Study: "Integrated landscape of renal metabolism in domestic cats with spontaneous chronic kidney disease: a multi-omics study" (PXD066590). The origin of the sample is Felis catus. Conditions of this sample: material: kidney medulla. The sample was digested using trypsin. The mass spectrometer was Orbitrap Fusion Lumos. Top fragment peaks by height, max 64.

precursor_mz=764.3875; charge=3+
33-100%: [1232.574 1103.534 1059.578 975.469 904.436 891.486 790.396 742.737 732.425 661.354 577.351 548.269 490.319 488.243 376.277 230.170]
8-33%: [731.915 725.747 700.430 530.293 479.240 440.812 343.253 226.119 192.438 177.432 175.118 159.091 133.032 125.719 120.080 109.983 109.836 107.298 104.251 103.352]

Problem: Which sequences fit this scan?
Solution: [TMT6plex]-SAC[Carbamidomethyl]LENAQEPAGAWSNK[TMT6plex]
Reliability: very strong

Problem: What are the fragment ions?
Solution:
  159.091 immonium W
  226.119 internal PAG
  230.170 intact tag
  376.277 y1
  490.319 y2
  530.293 y8^2+
  548.269 b3
  577.351 y3
  661.354 b4
  790.396 b5
  891.486 y6
  904.436 b6
  975.469 b7
  1059.578 y8
  1103.534 b8
  1232.574 b9

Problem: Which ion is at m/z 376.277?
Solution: For m/z 376.277, the assignment is y1: the last residue (K), charge 1+.